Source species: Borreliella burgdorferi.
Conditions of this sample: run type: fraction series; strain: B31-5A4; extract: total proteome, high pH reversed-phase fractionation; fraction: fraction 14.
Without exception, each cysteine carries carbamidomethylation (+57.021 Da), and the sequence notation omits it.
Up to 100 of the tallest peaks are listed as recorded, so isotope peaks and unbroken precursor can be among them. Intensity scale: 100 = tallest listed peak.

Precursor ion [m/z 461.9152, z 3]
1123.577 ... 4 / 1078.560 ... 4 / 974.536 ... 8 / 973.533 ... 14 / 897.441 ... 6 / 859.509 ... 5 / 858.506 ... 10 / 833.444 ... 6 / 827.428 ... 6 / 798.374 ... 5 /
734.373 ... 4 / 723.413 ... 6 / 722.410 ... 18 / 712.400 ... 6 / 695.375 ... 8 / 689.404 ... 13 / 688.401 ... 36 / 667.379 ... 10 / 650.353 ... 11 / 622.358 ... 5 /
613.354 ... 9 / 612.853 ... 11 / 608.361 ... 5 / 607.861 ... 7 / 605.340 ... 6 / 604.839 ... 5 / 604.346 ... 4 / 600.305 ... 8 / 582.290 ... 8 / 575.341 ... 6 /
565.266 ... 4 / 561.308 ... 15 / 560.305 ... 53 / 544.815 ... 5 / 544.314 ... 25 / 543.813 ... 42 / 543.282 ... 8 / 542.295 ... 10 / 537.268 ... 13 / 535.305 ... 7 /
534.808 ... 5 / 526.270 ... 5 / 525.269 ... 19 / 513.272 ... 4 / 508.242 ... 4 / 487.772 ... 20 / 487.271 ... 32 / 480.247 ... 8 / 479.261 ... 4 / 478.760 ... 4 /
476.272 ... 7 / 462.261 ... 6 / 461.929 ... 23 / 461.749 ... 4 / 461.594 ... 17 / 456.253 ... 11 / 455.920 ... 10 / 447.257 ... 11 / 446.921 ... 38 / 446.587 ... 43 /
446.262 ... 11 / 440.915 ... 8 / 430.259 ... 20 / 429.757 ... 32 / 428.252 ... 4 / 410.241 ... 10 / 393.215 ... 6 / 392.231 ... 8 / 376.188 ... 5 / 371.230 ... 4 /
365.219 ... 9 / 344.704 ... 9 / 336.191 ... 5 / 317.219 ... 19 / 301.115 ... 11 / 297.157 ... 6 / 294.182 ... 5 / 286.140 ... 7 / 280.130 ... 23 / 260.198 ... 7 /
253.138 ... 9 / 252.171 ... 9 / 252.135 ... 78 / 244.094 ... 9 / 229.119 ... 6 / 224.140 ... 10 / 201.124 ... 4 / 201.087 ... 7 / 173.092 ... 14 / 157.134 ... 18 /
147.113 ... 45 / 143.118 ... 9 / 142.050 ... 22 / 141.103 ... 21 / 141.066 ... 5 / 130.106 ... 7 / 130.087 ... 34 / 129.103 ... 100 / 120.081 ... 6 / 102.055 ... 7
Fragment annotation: y4 = 560.305; y5 = 688.401; y5++ = 344.704; y7 = 858.506; y7++ = 429.757; y8 = 973.533; y8++ = 487.271; y9++ = 543.813; y4-H2O = 542.295; y5-NH3++ = 336.191; y8-NH3++ = 478.760; y9-H2O++ = 534.808; internal-IN[Deamidated]G = 286.140; internal-LKE = 371.230; internal-GLKE = 428.252; imm E = 102.055; y7++ M+1 = 430.259; y8-NH3++ M+1 = 479.261; y8++ M+1 = 487.772; y9-H2O++ M+1 = 535.305; y9++ M+1 = 544.314; y9++ M+2 = 544.815; y4 M+1 = 561.308; y5 M+1 = 689.404; y7 M+1 = 859.509; y8 M+1 = 974.536
ID: [Glu->pyro-Glu]-EANIN[Deamidated]GLKEWIL with an M+1 precursor (good, 85%)
Mods: cyclisation to pyroglutamate on the N-terminus and deamidation on N5 | Elemental formula: C64H99N15O19 | Calculated monoisotopic mass: 1381.7242 Da | Explained intensity: 30% | Backbone bonds with an ion: 5 of 11 | Observed mass: 1382.724 Da (M+1 peak)